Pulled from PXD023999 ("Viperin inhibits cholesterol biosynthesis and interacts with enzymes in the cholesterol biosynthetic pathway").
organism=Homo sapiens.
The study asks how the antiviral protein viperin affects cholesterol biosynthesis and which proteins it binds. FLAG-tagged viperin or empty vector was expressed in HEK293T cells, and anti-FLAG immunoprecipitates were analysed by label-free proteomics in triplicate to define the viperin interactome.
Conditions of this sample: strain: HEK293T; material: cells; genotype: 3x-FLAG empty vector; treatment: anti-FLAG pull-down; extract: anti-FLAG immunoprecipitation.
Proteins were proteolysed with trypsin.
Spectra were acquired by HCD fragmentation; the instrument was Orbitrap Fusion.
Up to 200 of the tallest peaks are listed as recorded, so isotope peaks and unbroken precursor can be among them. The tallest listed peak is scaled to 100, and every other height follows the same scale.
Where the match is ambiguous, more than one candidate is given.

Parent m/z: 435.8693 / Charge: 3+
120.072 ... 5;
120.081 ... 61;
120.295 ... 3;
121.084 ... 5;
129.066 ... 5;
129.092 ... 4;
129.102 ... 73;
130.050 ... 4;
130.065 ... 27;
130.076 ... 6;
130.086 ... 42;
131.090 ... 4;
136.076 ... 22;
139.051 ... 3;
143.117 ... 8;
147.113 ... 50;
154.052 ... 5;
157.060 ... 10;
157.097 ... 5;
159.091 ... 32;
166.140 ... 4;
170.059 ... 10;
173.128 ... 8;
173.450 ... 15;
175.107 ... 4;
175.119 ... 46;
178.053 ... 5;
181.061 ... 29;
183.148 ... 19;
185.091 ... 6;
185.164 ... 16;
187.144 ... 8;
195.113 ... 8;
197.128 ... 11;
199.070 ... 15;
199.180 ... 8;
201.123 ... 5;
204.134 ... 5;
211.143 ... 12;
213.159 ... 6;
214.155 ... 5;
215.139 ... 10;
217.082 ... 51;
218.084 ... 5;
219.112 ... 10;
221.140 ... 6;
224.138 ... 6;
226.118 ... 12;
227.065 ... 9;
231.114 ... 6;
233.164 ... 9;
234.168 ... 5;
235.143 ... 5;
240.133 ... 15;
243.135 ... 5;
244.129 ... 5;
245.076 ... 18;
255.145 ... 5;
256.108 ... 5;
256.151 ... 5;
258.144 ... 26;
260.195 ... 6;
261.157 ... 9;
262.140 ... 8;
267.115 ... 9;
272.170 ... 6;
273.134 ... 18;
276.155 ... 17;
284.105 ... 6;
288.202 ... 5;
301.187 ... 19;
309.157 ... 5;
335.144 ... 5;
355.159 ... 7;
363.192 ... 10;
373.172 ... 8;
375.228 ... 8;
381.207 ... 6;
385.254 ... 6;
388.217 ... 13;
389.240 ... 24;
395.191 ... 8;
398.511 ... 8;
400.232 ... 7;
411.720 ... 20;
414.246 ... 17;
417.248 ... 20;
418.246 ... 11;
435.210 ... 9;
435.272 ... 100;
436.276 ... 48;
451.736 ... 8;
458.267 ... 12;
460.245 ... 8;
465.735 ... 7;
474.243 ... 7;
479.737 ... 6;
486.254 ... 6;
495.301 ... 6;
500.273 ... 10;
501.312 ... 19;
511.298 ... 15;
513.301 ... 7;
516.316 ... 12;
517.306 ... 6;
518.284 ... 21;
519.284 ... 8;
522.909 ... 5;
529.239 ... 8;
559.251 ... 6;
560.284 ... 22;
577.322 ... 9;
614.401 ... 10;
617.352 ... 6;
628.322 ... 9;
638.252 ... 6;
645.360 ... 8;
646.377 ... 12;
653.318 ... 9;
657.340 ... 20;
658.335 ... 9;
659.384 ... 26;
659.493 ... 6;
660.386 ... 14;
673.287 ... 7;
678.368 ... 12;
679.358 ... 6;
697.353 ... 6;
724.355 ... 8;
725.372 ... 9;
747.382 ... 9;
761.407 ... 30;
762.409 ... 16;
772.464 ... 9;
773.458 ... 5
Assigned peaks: 147.113 is y1 +K, 276.155 is y2 +E, 389.240 is y3 +I, 518.284 is y4 +E, 646.377 is y5 +K, 761.407 is y6 +D, 381.207 is y6^2+, 474.243 is y7^2+ +W, 245.076 is b2 +DE, 129.102 is y1-H2O, 130.086 is y1-NH3, 258.144 is y2-H2O, 500.273 is y4-H2O, 465.735 is y7-NH3^2+, 227.065 is b2-H2O, 217.082 is a2, 355.159 is int. DKE-H2O, 373.172 is int. DKE, 486.254 is int. DKEI, 559.251 is int. WDKE, 159.091 is Imm-W, 131.090 is y1-NH3 iso1, 218.084 is a2 iso1, 519.284 is y4 iso1, 762.409 is y6 iso1
Plausible peptides:
* DENWDKEIEK (99%)
PTMs: none
Calculated mass: 1304.5885 Da
Precursor error: -1.8 ppm
Taxon: Homo sapiens
Residues the ladder does not order: D1-E2